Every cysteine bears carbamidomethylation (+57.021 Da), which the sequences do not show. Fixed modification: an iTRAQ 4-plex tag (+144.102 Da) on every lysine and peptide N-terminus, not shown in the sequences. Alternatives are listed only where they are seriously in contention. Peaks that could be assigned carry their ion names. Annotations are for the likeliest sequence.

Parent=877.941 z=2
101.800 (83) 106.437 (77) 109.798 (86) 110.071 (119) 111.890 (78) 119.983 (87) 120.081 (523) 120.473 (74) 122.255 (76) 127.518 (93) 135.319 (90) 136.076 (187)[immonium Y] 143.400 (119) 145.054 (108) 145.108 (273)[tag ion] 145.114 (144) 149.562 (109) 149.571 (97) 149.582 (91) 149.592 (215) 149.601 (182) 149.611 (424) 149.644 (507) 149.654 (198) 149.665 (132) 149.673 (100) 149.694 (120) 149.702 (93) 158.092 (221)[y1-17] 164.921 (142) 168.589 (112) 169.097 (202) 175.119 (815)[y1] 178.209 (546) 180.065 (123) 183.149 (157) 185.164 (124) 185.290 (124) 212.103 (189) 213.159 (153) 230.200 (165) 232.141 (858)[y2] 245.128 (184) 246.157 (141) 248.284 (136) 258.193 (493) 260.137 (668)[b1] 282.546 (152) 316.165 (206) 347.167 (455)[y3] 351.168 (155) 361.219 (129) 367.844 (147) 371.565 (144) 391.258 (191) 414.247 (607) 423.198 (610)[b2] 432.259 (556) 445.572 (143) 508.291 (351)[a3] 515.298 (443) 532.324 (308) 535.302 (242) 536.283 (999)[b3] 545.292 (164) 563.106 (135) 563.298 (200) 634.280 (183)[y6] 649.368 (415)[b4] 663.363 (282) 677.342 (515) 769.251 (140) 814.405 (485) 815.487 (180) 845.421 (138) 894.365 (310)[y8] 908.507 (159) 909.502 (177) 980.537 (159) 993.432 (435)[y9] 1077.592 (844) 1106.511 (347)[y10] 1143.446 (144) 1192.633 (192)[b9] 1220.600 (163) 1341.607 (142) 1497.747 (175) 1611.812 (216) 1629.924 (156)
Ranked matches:
1. DYLLLVMEATDDGR (99%)
Elemental formula: C73[13C]3H123N18[15N]O26S | Calculated monoisotopic mass: 1753.8678 Da | Share of listed intensity explained: 33% | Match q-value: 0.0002 | Observed mass: 1753.867 Da | Residues whose order the peaks leave open: M7-E8, T10-D11

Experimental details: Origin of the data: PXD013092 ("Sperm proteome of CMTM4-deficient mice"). Species sampled: Mus musculus. Recorded for this sample: material: sperm; itraq mix: Cmtm4 knockout and wild type. Digestion protease: trypsin. Spectra were acquired on Q Exactive.